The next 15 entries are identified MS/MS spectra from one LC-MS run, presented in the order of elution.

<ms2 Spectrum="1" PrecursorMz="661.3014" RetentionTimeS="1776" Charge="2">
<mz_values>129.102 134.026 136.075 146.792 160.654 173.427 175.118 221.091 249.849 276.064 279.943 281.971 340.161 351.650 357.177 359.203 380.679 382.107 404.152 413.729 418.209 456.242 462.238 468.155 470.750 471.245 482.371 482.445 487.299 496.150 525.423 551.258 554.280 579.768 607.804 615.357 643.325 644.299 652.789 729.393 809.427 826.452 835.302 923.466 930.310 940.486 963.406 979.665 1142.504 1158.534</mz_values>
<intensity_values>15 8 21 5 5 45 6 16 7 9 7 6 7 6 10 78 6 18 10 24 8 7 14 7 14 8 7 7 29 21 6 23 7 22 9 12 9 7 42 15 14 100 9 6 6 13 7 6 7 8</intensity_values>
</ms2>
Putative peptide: YGC[+58.0055]NPNQKPSR
Match confidence: strong, 90%
Alternatives: none
Ions assigned:
175.12: y1
359.20: y3
487.30: y4
615.36: y5
729.39: y6
826.45: y7
413.73: y7²⁺
940.49: y8
470.75: y8²⁺
551.26: y9²⁺
1158.53: y10
579.77: y10²⁺
221.09: b2
382.11: b3
496.15: b4
835.30: b7
963.41: b8
809.43: y7-NH3
923.47: y8-NH3
462.24: y8-NH3²⁺
468.16: a4
652.79: precursor-NH3²⁺
276.06: internal C[+58.0055]N
340.16: internal PNQ
136.08: imm Y

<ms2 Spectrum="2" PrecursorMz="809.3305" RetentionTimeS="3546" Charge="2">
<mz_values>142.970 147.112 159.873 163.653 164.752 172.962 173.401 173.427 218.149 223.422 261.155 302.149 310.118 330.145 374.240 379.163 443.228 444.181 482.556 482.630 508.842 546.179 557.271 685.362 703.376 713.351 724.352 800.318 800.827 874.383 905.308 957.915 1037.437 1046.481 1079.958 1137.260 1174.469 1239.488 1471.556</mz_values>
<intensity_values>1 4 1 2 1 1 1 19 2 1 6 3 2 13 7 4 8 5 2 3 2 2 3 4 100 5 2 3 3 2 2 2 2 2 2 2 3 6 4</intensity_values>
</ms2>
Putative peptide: RDGDVAVC[+58.0055]YSDC[+58.0055]AK
Match confidence: strong, 90%
Alternatives: none
Protein: UDP-glucose 4-epimerase (galE, A0ABV1DDZ0)
Ions assigned:
147.11: y1
218.15: y2
379.16: y3
905.31: y7
1174.47: y10
444.18: b4
713.35: b7
1037.44: b9
1239.49: b11
1471.56: b13
685.36: a7
800.32: precursor-H2O²⁺
800.83: precursor-H2O²⁺ isotope

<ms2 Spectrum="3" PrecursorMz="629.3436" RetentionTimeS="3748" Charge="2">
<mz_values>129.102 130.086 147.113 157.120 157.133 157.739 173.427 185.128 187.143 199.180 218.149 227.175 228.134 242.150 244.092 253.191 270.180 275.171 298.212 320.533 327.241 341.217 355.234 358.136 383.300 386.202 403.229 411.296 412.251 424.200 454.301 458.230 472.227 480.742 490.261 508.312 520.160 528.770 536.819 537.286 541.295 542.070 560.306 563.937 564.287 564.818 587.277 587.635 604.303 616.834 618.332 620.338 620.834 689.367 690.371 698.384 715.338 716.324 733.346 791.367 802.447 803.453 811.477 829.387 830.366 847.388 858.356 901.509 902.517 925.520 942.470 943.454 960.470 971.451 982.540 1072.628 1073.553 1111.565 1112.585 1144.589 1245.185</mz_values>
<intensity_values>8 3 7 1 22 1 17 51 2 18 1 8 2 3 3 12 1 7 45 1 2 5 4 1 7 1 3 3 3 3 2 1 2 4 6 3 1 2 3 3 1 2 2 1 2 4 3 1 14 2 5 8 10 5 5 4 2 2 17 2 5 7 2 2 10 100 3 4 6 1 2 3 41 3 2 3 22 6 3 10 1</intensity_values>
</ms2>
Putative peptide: IALINENSQGAK
Match confidence: very strong, 99%
Alternatives: none
Monoisotopic mass: 1256.6725 Da; Matched intensity: 79%; Protein: Ribose 5-phosphate isomerase RpiB (ABID13_003348, A0A3E2V5J7)
Ions assigned:
147.11: y1
218.15: y2
275.17: y3
403.23: y4
490.26: y5
604.30: y6
733.35: y7
847.39: y8
424.20: y8²⁺
960.47: y9
480.74: y9²⁺
1073.55: y10
537.29: y10²⁺
1144.59: y11
185.13: b2
298.21: b3
411.30: b4
1111.57: b11
129.10: y1-H2O
130.09: y1-NH3
386.20: y4-NH3
587.28: y6-NH3
715.34: y7-H2O
716.32: y7-NH3
829.39: y8-H2O
830.37: y8-NH3
942.47: y9-H2O
943.45: y9-NH3
472.23: y9-NH3²⁺
528.77: y10-NH3²⁺
564.29: y11-NH3²⁺
508.31: b5-NH3
157.13: a2
383.30: a4
620.34: precursor-H2O²⁺
620.83: precursor-NH3²⁺
199.18: internal LI-CO
227.18: internal LI
228.13: internal IN
244.09: internal NE
341.22: internal LIN
358.14: internal NEN
412.25: internal ALIN
Apparently also in the isolation window: AIGIVLAGGNSKR [z=2] - b3 242.15, b4 355.23, b5 454.30, y6 618.33, y7 689.37, y8 802.45

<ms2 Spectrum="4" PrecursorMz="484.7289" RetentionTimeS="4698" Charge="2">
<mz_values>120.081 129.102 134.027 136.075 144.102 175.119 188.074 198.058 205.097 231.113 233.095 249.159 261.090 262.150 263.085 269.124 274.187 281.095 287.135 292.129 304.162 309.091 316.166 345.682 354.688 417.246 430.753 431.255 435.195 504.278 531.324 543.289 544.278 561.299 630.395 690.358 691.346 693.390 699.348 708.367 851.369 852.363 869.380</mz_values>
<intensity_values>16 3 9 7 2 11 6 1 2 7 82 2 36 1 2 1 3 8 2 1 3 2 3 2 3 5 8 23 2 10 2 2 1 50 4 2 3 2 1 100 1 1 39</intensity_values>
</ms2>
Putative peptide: VC[+58.0055]FGSIER
Match confidence: strong, 90%
Alternatives: none
Ions assigned:
175.12: y1
304.16: y2
417.25: y3
504.28: y4
561.30: y5
708.37: y6
354.69: y6²⁺
869.38: y7
435.20: y7²⁺
261.09: b2
287.14: y2-NH3
543.29: y5-H2O
544.28: y5-NH3
690.36: y6-H2O
691.35: y6-NH3
345.68: y6-H2O²⁺
851.37: y7-H2O
852.36: y7-NH3
233.10: a2
205.10: internal FG
281.10: internal C[+58.0055]F-CO
292.13: internal FGS
309.09: internal C[+58.0055]F
120.08: imm F

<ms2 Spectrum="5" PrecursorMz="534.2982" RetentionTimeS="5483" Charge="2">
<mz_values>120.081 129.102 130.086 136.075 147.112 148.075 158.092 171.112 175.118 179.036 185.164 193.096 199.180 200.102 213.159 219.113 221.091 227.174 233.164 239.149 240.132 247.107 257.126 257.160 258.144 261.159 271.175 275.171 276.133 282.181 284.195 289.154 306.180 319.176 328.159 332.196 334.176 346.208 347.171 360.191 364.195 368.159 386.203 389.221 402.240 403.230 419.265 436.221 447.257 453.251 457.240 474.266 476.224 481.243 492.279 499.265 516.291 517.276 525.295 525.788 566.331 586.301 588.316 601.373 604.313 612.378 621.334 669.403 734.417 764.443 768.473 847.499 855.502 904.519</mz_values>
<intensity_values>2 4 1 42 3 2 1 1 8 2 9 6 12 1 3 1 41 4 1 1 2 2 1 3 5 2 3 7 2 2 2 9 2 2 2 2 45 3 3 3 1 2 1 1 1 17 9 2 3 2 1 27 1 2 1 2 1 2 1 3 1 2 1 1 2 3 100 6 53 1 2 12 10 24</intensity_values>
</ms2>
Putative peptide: YGLIFAGAQK
Match confidence: very strong, 99%
Alternatives: none
Monoisotopic mass: 1066.5811 Da; Matched intensity: 83%
Ions assigned:
147.11: y1
275.17: y2
346.21: y3
403.23: y4
474.27: y5
621.33: y6
734.42: y7
847.50: y8
904.52: y9
221.09: b2
334.18: b3
447.26: b4
129.10: y1-H2O
130.09: y1-NH3
257.16: y2-H2O
258.14: y2-NH3
386.20: y4-NH3
457.24: y5-NH3
604.31: y6-NH3
193.10: a2
306.18: a3
419.27: a4
525.30: precursor-H2O²⁺
525.79: precursor-NH3²⁺
171.11: internal GL
199.18: internal LI-CO
200.10: internal AQ
219.11: internal FA
227.17: internal LI
233.16: internal IF-CO
261.16: internal IF
276.13: internal FAG
284.20: internal GLI
328.16: internal AGAQ
332.20: internal IFA
347.17: internal FAGA
120.08: imm F
136.08: imm Y

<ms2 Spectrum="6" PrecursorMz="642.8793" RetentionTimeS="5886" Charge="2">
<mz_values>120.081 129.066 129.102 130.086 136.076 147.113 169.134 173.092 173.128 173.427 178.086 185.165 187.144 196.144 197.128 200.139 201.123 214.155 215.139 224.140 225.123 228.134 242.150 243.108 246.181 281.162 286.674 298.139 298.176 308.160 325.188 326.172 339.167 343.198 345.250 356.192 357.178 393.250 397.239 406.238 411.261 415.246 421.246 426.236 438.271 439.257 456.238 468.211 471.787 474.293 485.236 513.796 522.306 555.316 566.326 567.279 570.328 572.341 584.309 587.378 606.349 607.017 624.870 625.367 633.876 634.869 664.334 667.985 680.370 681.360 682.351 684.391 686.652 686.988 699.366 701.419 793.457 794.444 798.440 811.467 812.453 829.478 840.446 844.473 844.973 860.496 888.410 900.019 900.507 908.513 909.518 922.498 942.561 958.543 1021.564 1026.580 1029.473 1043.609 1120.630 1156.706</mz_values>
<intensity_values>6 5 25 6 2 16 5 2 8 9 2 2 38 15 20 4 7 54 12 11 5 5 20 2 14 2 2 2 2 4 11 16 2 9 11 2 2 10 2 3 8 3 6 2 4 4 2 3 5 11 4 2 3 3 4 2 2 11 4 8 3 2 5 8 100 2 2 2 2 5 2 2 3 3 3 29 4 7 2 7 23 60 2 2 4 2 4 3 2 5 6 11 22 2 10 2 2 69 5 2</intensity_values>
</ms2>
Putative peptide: QITIQNLEVVK
Match confidence: very strong, 99%
Alternatives: none
Monoisotopic mass: 1283.7449 Da; Matched intensity: 77%; Protein: Large ribosomal subunit protein uL3 (rplC, C0CVI6)
Ions assigned:
147.11: y1
246.18: y2
345.25: y3
474.29: y4
587.38: y5
701.42: y6
829.48: y7
415.25: y7²⁺
942.56: y8
471.79: y8²⁺
1043.61: y9
522.31: y9²⁺
242.15: b2
343.20: b3
811.47: b7
129.10: y1-H2O
130.09: y1-NH3
684.39: y6-NH3
812.45: y7-NH3
406.24: y7-H2O²⁺
1026.58: y9-NH3
513.80: y9-NH3²⁺
224.14: b2-H2O
225.12: b2-NH3
325.19: b3-H2O
326.17: b3-NH3
438.27: b4-H2O
439.26: b4-NH3
566.33: b5-H2O
680.37: b6-H2O
681.36: b6-NH3
793.46: b7-H2O
794.44: b7-NH3
922.50: b8-H2O
1021.56: b9-H2O
1120.63: b10-H2O
214.16: a2
633.88: precursor-H2O²⁺
187.14: internal IT-CO
197.13: internal IT-H2O
200.14: internal NL-CO
215.14: internal IT
228.13: internal NL
243.11: internal QN
339.17: internal NLE-H2O
356.19: internal IQN
357.18: internal NLE
485.24: internal QNLE

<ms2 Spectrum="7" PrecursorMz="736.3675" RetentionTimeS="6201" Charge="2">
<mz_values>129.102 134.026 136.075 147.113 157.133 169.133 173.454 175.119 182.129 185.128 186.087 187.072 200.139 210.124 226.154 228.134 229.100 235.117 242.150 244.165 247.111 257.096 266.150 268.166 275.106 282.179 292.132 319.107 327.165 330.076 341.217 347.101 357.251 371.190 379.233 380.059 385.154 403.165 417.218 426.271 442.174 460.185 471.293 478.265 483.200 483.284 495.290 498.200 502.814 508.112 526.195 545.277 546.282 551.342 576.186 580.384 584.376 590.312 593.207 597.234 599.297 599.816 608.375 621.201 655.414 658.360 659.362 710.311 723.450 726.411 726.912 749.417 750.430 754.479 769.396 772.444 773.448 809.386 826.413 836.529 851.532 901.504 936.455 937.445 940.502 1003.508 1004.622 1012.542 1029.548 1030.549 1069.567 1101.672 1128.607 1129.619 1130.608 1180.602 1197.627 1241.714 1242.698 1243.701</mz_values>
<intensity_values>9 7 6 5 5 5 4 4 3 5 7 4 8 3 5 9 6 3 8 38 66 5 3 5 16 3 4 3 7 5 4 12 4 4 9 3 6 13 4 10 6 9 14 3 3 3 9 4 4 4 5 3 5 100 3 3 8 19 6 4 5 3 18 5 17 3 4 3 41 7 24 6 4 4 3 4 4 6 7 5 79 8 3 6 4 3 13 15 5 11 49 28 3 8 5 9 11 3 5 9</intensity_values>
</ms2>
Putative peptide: C[+58.0055]IQGC[+58.0055]PVAINIPK
Match confidence: strong, 90%
Alternatives: none
Protein: Glutamate synthase (NADPH/NADH) small chain (gltA, A0A3E2VRQ3)
Ions assigned:
147.11: y1
244.17: y2
357.25: y3
471.29: y4
584.38: y5
655.41: y6
754.48: y7
851.53: y8
426.27: y8²⁺
1012.54: y9
1069.57: y10
1197.63: y11
275.11: b2
403.17: b3
460.19: b4
621.20: b5
129.10: y1-H2O
226.15: y2-H2O
1180.60: y11-NH3
257.10: b2-H2O
385.15: b3-H2O
442.17: b4-H2O
134.03: a1
247.11: a2
593.21: a5
268.17: internal PVA
341.22: internal INI
347.10: internal QGC[+58.0055]
495.29: internal PVAIN
608.38: internal PVAINI
Apparently also in the isolation window: ALGEPPAIPVAPAIR [z=2] - y1 175.12, b2 185.13, b3 242.15, b4 371.19, y7 723.45, b8 749.42, y8 836.53, y10 1004.62, y11 1101.67

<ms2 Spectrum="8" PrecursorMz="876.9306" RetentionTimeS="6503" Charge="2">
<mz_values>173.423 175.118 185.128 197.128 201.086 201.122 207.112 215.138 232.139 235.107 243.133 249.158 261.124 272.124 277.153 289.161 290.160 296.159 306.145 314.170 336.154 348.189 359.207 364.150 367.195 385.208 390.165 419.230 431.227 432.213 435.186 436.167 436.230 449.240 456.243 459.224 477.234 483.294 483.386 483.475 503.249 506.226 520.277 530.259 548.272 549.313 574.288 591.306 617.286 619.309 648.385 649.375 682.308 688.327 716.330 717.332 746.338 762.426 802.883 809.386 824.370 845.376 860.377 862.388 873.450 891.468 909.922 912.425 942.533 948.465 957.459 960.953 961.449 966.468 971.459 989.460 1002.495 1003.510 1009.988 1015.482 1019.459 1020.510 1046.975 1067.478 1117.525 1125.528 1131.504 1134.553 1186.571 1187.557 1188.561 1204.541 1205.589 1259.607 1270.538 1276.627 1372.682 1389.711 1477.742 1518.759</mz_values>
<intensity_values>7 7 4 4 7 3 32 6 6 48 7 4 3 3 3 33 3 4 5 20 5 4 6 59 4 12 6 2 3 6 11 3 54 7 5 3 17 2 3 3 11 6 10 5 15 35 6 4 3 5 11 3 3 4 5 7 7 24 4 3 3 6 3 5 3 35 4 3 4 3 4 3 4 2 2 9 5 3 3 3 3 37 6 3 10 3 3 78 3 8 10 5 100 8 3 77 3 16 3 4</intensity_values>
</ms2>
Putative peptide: YAELAANEENVIFGGR
Match confidence: very strong, 99%
Alternatives: none
Monoisotopic mass: 1751.8479 Da; Matched intensity: 78%; Protein: UDP-galactopyranose mutase (glf, C0CUC4)
Ions assigned:
175.12: y1
232.14: y2
289.16: y3
436.23: y4
549.31: y5
648.39: y6
762.43: y7
891.47: y8
1020.51: y9
1134.55: y10
1205.59: y11
1276.63: y12
1389.71: y13
1518.76: y14
235.11: b2
364.15: b3
477.23: b4
548.27: b5
619.31: b6
862.39: b8
1204.54: b11
873.45: y8-H2O
1002.50: y9-H2O
1117.53: y10-NH3
1188.56: y11-NH3
1259.61: y12-NH3
1372.68: y13-NH3
459.22: b4-H2O
530.26: b5-H2O
716.33: b7-NH3
207.11: a2
336.15: a3
449.24: a4
520.28: a5
185.13: internal LA
201.09: internal AE
215.14: internal EL-CO
243.13: internal EL
296.16: internal AEL-H2O
314.17: internal AEL
385.21: internal AELA
456.24: internal ENVI

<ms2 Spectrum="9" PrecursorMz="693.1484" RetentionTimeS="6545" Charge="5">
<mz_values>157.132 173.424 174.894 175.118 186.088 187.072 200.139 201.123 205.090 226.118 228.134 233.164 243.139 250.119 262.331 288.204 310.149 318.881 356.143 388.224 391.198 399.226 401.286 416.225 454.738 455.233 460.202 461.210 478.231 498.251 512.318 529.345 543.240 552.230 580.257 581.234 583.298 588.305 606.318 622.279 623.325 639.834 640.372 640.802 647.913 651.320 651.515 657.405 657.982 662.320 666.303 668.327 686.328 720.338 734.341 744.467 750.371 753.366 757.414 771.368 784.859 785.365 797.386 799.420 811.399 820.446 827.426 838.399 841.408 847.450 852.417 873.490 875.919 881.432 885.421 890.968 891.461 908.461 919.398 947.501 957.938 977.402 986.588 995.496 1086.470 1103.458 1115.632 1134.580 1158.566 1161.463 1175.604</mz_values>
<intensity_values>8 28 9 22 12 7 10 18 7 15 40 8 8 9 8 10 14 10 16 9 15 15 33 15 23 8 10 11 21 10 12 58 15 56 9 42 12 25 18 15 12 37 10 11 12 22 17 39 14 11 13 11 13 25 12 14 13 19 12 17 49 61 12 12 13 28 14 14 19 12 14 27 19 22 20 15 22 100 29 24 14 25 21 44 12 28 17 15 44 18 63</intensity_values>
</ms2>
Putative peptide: TAHQFTPTHITM(ox)GELSYNKLPEEYQQLIR
Match confidence: very strong, 99%
Alternatives: none
Monoisotopic mass: 3460.7085 Da; Matched intensity: 37%; Protein: Tripartite ATP-independent transporter DctP family solute receptor (ABID13_002839, A0ABV2FZC0)
Ions assigned:
175.12: y1
288.20: y2
401.29: y3
529.35: y4
657.41: y5
1175.60: y9
588.31: y9²⁺
847.45: y13²⁺
890.97: y14²⁺
947.50: y15²⁺
310.15: b3
686.33: b6
1134.58: b10
720.34: b13²⁺
784.86: b14²⁺
841.41: b15²⁺
838.40: b22³⁺
881.43: b23³⁺
512.32: y4-NH3
640.37: y5-NH3
1158.57: y9-NH3
757.41: y12-NH3²⁺
668.33: b6-H2O
875.92: b16-H2O²⁺
957.94: b17-NH3²⁺
356.14: internal PEE
478.23: internal LSYN
785.37: b14²⁺ isotope

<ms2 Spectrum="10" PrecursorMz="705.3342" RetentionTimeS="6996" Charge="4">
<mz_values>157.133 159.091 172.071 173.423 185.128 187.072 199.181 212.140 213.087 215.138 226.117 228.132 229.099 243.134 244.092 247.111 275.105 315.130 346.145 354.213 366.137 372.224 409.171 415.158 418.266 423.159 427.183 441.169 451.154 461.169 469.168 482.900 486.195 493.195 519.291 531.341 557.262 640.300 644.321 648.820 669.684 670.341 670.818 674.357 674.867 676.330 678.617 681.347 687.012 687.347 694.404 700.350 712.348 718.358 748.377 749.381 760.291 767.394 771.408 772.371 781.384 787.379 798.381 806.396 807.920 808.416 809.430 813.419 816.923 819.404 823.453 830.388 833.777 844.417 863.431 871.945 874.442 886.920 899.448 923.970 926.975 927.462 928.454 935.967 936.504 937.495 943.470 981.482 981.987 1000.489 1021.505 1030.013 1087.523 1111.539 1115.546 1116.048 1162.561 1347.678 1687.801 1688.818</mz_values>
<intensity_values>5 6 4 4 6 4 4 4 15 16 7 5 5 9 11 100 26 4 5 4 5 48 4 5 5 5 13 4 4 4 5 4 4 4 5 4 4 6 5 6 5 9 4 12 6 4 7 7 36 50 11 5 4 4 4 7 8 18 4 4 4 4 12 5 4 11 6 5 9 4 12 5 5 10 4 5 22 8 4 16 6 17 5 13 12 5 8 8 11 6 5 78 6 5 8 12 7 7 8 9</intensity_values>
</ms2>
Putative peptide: C[+58.0055]IADGAGNPDVDVWTYFKHEAVPQK
Match confidence: strong, 90%
Alternatives: none
Protein: Iron-containing alcohol dehydrogenase (WMQ36_20105, A0ABV1DC71)
Ions assigned:
372.22: y3
674.36: y11²⁺
767.39: y12²⁺
816.92: y13²⁺
874.44: y14²⁺
923.97: y15²⁺
981.48: y16²⁺
1030.01: y17²⁺
687.01: y17³⁺
1115.55: y19²⁺
275.11: b2
346.15: b3
461.17: b4
760.29: b8
354.21: y3-H2O
807.92: y13-H2O²⁺
1021.51: y17-NH3²⁺
247.11: a2
157.13: internal IA-CO
172.07: internal GN
185.13: internal IA
187.07: internal AD
213.09: internal PD
226.12: internal PQ
244.09: internal ADG
315.13: internal ADGA
427.18: internal PDVD
159.09: imm W
687.35: y17³⁺ isotope
981.99: y16²⁺ isotope
1116.05: y19²⁺ isotope

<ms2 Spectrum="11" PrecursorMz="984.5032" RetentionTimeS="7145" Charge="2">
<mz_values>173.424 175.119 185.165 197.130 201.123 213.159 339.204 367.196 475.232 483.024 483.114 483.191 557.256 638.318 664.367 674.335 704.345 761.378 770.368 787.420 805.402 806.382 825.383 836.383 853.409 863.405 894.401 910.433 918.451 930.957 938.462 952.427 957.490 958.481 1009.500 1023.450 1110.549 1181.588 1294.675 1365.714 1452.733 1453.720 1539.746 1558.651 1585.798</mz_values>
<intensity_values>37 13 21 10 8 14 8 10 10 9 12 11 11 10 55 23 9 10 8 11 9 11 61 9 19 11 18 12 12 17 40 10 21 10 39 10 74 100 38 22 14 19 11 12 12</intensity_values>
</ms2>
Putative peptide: LVESSSALATALC[+58.0055]PSLGYK
Match confidence: strong, 90%
Alternatives: none
Protein: aspartate ammonia-lyase (CLOSTASPAR_00329, C0CTN1)
Ions assigned:
367.20: y3
664.37: y6
825.38: y7
938.46: y8
1009.50: y9
1110.55: y10
1181.59: y11
1294.68: y12
1365.71: y13
1452.73: y14
213.16: b2
674.34: b7
787.42: b8
761.38: y15-H2O²⁺
805.40: y16-NH3²⁺
185.17: a2
201.12: internal SL

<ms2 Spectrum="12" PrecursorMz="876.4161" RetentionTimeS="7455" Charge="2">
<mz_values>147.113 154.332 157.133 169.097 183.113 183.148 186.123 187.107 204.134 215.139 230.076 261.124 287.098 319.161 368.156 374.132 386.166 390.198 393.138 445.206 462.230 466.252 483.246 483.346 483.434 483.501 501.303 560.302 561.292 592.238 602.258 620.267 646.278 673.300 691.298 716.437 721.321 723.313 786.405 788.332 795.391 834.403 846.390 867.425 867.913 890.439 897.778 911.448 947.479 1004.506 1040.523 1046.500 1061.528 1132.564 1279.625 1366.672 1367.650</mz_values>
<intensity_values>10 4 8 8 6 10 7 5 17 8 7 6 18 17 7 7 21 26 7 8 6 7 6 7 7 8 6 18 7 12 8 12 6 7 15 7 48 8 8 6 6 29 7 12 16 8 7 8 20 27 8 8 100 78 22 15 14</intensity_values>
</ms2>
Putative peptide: VGGGDSFAGGLIC[+58.0055]GLADGK
Match confidence: strong, 90%
Alternatives: none
Ions assigned:
147.11: y1
204.13: y2
319.16: y3
390.20: y4
560.30: y6
721.32: y7
834.40: y8
947.48: y9
1004.51: y10
1061.53: y11
1132.56: y12
1279.63: y13
1366.67: y14
386.17: b5
620.27: b7
691.30: b8
187.11: y2-NH3
368.16: b5-H2O
602.26: b7-H2O
673.30: b8-H2O
186.12: a3
230.08: internal GGD
287.10: internal GGGD

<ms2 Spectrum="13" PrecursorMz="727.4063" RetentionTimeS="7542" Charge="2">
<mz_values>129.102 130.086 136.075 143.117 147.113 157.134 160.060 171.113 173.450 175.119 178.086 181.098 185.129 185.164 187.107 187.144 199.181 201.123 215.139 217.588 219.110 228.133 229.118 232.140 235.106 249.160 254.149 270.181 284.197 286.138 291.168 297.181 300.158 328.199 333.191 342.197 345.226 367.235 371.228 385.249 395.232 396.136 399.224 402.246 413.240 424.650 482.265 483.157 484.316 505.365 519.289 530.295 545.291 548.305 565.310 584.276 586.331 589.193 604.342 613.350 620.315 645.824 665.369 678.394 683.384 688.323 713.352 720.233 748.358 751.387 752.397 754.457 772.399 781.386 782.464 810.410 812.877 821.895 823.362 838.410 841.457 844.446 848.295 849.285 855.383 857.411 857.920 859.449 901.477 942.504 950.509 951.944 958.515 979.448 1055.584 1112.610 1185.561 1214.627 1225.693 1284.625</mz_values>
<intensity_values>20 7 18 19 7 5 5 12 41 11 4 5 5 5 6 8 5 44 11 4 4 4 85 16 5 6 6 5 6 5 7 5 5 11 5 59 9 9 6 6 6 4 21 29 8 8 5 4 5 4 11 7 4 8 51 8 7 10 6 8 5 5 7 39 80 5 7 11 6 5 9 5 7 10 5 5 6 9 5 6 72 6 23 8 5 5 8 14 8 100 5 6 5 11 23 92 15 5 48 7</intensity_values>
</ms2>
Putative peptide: VEIGLTYIYGIGR
Match confidence: very strong, 99%
Alternatives: none
Monoisotopic mass: 1452.7977 Da; Matched intensity: 54%
Ions assigned:
175.12: y1
232.14: y2
345.23: y3
402.25: y4
565.31: y5
678.39: y6
841.46: y7
942.50: y8
1055.58: y9
1112.61: y10
1225.69: y11
229.12: b2
399.22: b4
613.35: b6
328.20: y3-NH3
519.29: y9-H2O²⁺
604.34: y11-H2O²⁺
201.12: a2
371.23: a4
143.12: internal IG-CO
171.11: internal IG
187.14: internal LT-CO
215.14: internal LT
228.13: internal GIG
284.20: internal IGL
413.24: internal EIGL
136.08: imm Y

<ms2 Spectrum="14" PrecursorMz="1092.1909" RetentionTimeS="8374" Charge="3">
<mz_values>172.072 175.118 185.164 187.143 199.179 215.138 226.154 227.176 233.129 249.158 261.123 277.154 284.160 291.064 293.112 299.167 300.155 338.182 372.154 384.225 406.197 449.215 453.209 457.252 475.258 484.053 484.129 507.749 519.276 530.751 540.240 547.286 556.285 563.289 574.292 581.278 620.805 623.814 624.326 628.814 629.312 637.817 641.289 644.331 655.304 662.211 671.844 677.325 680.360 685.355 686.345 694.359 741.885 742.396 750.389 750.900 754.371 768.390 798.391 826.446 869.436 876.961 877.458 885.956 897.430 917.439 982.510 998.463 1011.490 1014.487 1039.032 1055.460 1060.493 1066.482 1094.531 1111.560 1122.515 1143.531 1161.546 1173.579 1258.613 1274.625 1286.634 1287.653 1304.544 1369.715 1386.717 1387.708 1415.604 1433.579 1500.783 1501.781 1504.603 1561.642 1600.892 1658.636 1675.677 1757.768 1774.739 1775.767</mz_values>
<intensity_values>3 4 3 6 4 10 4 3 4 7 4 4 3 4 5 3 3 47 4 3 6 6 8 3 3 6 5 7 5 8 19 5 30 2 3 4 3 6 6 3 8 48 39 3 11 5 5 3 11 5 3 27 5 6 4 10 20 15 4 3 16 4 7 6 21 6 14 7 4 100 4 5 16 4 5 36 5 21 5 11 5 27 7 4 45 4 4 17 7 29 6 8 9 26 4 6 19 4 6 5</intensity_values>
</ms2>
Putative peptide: LTPKDENAIEYILVNGAEC[+58.0055]EPYLTSDYR
Match confidence: strong, 90%
Alternatives: none
Ions assigned:
175.12: y1
338.18: y2
453.21: y3
540.24: y4
641.29: y5
754.37: y6
917.44: y7
1014.49: y8
507.75: y8²⁺
1143.53: y9
1304.54: y10
1433.58: y11
1561.64: y13
1675.68: y14
1774.74: y15
215.14: b2
798.39: b7
869.44: b8
982.51: b9
1111.56: b10
556.29: b10²⁺
1274.63: b11
637.82: b11²⁺
1387.71: b12
694.36: b12²⁺
1500.78: b13
750.90: b13²⁺
885.96: b16²⁺
1094.53: b10-NH3
547.29: b10-H2O²⁺
628.81: b11-H2O²⁺
685.36: b12-H2O²⁺
741.89: b13-H2O²⁺
876.96: b16-H2O²⁺
877.46: b16-NH3²⁺
1122.52: b20-NH3²⁺
187.14: a2
172.07: internal NG
199.18: internal IL-CO
226.15: internal PK
227.18: internal IL
233.13: internal PY-CO
249.16: internal YI-CO
261.12: internal PY
277.15: internal YI
291.06: internal EC[+58.0055]
293.11: internal EY
372.15: internal NGAE
384.23: internal LVNG
406.20: internal IEY
475.26: internal PYLT
655.30: internal PKDENA
1501.78: b13 isotope

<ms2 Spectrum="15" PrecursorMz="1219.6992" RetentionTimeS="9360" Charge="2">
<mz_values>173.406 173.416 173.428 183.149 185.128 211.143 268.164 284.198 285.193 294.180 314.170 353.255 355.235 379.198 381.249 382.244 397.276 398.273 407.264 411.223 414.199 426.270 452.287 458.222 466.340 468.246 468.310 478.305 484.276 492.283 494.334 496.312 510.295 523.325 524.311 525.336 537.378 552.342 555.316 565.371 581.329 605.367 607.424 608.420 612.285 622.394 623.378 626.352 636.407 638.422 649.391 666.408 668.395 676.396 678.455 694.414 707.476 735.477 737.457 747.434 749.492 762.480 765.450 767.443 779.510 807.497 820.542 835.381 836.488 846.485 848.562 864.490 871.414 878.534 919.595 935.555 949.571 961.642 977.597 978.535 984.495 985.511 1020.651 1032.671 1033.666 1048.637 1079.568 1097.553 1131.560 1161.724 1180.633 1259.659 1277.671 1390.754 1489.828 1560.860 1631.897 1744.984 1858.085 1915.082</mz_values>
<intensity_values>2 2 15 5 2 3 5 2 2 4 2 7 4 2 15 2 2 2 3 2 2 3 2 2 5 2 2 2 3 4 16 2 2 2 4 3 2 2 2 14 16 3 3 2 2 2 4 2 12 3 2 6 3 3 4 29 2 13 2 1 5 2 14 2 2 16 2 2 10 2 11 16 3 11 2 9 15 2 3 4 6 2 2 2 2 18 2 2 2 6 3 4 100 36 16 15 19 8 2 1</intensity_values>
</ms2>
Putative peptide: IAEPIGLIAAVIPTTNPTSTAIFK
Match confidence: very strong, 99%
Alternatives: none
Monoisotopic mass: 2437.3832 Da; Matched intensity: 66%
Ions assigned:
294.18: y2
407.26: y3
478.31: y4
864.49: y8
978.54: y9
1079.57: y10
1180.63: y11
1277.67: y12
1390.75: y13
1489.83: y14
1560.86: y15
1631.90: y16
1744.98: y17
1858.09: y18
1915.08: y19
185.13: b2
314.17: b3
411.22: b4
524.31: b5
581.33: b6
694.41: b7
807.50: b8
878.53: b9
949.57: b10
1048.64: b11
1161.72: b12
1259.66: y12-H2O
676.40: b7-H2O
496.31: a5
1020.65: a11
183.15: internal PI-CO
211.14: internal PI
268.16: internal PIG
284.20: internal IGL
355.24: internal GLIA
381.25: internal PIGL
414.20: internal PTTN
458.22: internal PTSTA
494.33: internal PIGLI
565.37: internal PIGLIA

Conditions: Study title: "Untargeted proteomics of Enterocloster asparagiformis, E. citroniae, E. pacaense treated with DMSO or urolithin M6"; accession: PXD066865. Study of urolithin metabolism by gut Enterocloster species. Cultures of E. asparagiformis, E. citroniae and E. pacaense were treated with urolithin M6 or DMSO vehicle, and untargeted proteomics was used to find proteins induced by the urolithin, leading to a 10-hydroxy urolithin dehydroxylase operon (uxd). Recorded for this sample: material: cell lysate; treatment: vehicle (DMSO); time: 4 h. Cleaved with trypsin. Acquisition instrument: Orbitrap Fusion.